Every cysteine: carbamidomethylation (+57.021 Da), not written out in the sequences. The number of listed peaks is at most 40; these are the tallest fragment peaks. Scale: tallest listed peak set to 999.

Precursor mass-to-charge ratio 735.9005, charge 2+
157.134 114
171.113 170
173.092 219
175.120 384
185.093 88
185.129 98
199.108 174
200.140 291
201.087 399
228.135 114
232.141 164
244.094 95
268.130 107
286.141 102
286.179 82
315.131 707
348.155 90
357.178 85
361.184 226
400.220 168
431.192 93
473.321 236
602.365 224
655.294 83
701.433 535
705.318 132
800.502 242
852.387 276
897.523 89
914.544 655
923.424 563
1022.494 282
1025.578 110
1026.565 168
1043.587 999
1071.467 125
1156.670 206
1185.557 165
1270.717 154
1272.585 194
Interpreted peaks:
int GL: 171.113
a_2+: 173.092
y_1+: 175.120
int NI-CO: 200.140
b_2+: 201.087
int NI: 228.135
int EN: 244.094
int VEG-H2O: 268.130
int VEG: 286.141
b_3+: 315.131
int ENI: 357.178
y_4+: 473.321
y_5+: 602.365
y_6+: 701.433
y_7+: 800.502
y_8-NH3+: 897.523
y_8+: 914.544
y_9-H2O+: 1025.578
y_9-NH3+: 1026.565
y_9+: 1043.587
y_10+: 1156.670
y_11+: 1270.717
Candidate: AENIENVVEGLKR (0.99)
Elemental formula: C62H107N19O22 | Precursor error: +1.8 ppm | Matched intensity: 67% | Cleavages seen: 9 of 12 | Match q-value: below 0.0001 | Measured neutral mass: 1469.786 Da

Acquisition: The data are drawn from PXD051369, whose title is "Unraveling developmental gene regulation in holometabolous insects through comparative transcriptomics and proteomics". The sample material stems from Bombyx mori. Conditions of this sample: material: whole animal; time: pupa, day 3 post-pupation; stage: pupa. Proteolysis was carried out with trypsin. Fragmentation: HCD; instrument: Orbitrap Exploris 480.